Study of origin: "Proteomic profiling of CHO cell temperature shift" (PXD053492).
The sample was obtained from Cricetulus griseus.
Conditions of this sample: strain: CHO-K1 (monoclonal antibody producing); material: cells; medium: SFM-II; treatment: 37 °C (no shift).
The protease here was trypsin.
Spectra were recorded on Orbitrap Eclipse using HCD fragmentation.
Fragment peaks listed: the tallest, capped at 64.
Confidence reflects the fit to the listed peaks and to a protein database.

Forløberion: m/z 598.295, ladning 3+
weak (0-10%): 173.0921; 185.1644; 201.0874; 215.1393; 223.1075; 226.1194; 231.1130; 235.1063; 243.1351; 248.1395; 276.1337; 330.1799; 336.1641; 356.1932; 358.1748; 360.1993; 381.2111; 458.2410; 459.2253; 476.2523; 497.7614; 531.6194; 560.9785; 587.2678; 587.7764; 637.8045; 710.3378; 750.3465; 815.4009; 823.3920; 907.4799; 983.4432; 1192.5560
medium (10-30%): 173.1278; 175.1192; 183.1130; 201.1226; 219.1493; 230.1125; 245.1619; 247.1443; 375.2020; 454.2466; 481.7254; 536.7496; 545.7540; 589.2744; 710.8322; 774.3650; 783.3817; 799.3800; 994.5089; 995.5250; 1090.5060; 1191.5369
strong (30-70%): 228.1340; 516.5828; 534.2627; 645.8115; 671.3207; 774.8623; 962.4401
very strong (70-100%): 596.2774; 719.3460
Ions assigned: 175.12 (y1 +R) | 360.20 (y3 +GQ) | 534.26 (y5 +SS) | 671.32 (y6 +H) | 336.16 (y6²⁺) | 799.38 (y7 +Q) | 962.44 (y8 +Y) | 481.73 (y8²⁺) | 1090.51 (y9 +Q) | 545.75 (y9²⁺) | 596.28 (y10²⁺ +T) | 645.81 (y11²⁺ +V) | 719.35 (y12²⁺ +F) | 783.38 (y13²⁺ +Q) | 228.13 (b3 +GAV) | 356.19 (b4 +Q) | 536.75 (y9-H2O²⁺) | 587.27 (y10-H2O²⁺) | 710.34 (y12-H2O²⁺) | 710.83 (y12-NH3²⁺) | 774.37 (y13-H2O²⁺) | 774.86 (y13-NH3²⁺) | 173.13 (int(VT-CO)) | 183.11 (int(VT-H2O)) | 201.12 (int(VT)) | 219.15 (int(FV-CO)) | 230.11 (int(TQ)) | 247.14 (int(FV)) | 248.14 (int(QF-CO)) | 276.13 (int(QF)) | 375.20 (int(VQF)) | 476.25 (int(QFVT))
Leading candidate: GAVQFVTQYQHSSGQR
Est. probability: 99%
Formula: C77H117N25O25; Bond coverage: 11 of 15; Taxon: Cricetulus griseus; Precursor neutral mass: 1791.863 Da; Stretches of unproven order: G1-V3, G14-Q15